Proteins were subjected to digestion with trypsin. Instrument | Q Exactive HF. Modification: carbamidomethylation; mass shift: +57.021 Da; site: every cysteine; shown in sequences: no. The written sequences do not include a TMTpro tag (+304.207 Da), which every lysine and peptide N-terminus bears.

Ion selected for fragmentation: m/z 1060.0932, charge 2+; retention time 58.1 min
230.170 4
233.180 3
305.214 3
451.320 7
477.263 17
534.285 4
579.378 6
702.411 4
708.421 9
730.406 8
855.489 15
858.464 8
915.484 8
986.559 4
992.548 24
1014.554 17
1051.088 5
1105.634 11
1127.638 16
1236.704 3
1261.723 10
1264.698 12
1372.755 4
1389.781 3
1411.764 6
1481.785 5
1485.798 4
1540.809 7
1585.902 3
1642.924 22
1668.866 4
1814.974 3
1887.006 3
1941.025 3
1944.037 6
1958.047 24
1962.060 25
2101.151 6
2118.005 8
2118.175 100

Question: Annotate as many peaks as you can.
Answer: 451.320 y1 +K; 579.378 y2 +Q; 708.421 y3 +E; 855.489 y4 +F; 992.548 y5 +H; 1105.634 y6 +I; 1261.723 y8 +GV; 1389.781 y9 +Q; 1585.902 y11 +PV; 1642.924 y12 +G; 477.263 b2 +GD; 534.285 b3 +G; 730.406 b5 +PV; 858.464 b6 +Q; 915.484 b7 +G; 1014.554 b8 +V; 1127.638 b9 +I; 1264.698 b10 +H; 1411.764 b11 +F; 1540.809 b12 +E; 1668.866 b13 +Q; 1372.755 y9-17; 702.411 a5; 986.559 a8; 1236.704 a10; 1051.088 prec-18(2+); 305.214 whole tag

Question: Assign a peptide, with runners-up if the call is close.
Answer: GDGPVQGVIHFEQK
Certainty: very strong
Also possible: nothing close